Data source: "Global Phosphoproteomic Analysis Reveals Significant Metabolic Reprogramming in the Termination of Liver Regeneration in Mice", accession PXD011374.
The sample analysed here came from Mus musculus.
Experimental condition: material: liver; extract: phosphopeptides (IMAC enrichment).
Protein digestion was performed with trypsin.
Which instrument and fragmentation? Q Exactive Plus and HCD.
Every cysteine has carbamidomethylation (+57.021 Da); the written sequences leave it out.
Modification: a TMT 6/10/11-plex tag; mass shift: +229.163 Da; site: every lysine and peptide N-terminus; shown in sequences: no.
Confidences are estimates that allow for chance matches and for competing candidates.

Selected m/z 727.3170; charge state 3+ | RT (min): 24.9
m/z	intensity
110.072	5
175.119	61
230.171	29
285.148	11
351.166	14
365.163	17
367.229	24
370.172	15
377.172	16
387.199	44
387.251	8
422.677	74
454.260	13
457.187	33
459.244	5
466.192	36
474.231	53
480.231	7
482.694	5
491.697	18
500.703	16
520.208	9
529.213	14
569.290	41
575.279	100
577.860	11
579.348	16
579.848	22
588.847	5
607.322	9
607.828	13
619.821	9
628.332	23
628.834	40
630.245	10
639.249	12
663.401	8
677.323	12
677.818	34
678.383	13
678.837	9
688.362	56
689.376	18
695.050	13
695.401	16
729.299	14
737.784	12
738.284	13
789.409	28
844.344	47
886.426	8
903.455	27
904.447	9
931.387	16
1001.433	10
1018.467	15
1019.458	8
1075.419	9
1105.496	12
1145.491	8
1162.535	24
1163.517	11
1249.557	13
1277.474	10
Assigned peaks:
ion	m/z
y1 +R	175.119
y3 +PD	387.199
y4 +S	474.231
y5 +T	575.279
y6 +L	688.362
y7 +T	789.409
y8 +N	903.455
y11 +GSD	1162.535
y12 +S	1249.557
b1 +H	367.229
b2 +S	454.260
b3 +D	569.290
b3^2+	285.148
b4^2+ +C	365.163
b5 +D	844.344
b5^2+	422.677
b6 +S	931.387
b6^2+	466.192
b10^2+	639.249
y3-NH3	370.172
y8-NH3	886.426
b6-H2O^2+	457.187
b7-H2O^2+	500.703
b8-H2O^2+	529.213
b10-H2O^2+	630.245
b12-H2O^2+	737.784
b12-NH3^2+	738.284
imm. H	110.072
intact tag	230.171
Top hit: HSDCDSSGSDNTLTSPDR, 99%
Explained intensity: 65%
Backbone bonds with an ion: 14 of 17
Species: Mus musculus
Neutral mass: 2178.929 Da
Stretches of unproven order: G8-D10, P16-D17